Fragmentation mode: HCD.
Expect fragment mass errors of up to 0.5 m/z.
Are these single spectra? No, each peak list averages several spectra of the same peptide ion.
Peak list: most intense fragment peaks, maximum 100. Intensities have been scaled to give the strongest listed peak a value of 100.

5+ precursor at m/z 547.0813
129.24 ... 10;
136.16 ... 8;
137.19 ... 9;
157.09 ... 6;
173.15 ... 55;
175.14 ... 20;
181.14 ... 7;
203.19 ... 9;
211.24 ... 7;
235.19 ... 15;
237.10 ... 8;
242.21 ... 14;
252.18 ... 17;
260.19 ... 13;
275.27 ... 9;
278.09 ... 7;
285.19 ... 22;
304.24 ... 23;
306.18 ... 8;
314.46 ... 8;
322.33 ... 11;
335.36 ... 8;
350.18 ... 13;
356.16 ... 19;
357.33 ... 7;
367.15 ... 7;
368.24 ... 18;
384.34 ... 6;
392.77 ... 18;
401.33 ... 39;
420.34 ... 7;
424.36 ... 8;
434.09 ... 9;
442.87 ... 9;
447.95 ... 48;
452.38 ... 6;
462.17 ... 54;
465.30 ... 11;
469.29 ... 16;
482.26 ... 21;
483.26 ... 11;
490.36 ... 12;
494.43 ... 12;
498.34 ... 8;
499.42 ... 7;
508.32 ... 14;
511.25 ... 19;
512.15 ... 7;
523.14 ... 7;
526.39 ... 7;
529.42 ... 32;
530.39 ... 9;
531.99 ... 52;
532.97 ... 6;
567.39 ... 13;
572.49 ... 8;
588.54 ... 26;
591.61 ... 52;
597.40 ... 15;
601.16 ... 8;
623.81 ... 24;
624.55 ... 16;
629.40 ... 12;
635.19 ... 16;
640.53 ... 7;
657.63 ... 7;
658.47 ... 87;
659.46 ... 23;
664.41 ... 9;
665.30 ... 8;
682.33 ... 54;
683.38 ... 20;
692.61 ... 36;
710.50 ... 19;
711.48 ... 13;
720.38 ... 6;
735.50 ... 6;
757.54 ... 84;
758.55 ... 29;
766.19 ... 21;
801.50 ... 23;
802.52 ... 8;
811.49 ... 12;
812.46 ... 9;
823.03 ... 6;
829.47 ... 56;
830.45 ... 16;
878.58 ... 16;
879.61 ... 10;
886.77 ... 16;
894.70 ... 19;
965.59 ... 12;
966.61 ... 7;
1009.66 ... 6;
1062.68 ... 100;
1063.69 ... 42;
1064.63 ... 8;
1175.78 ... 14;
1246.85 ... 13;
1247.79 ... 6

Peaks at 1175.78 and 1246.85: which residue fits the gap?
The interval measures 71.07 and matches alanine (A), residue mass 71.04.

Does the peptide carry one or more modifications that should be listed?
No modifications to list.

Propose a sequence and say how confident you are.
SLNHDDFMGALFHALPAHVEQLLR (very high)

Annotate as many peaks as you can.
1062.68 y9 | 658.47 y5 | 757.54 y6 | 829.47 b7 | 173.15 a2 | 462.17 y12^3 | 682.33 b6 | 591.61 y16^3 | 531.99 y9^2 | 447.95 y7^2 | 1063.69 y9 isotope | 401.33 y3 | 692.61 y12^2 | 529.42 y4 | 758.55 y6 isotope | 588.54 y10^2 | 659.46 y5 isotope | 766.19 y13^2 | 683.38 b6 isotope | 175.14 y1 | 894.70 y7 | 886.77 y16^2 | 830.45 b7 isotope | 1175.78 y10 | 1246.85 y11 | 567.39 b5 | 965.59 y8 | 811.49 b7-H2O | 530.39 y4 isotope | 664.41 b6-H2O | 966.61 y8 isotope | 640.53 y5-H2O | 384.34 y3-NH3 | 452.38 b4 | 157.09 y1-H2O | 1247.79 y11 isotope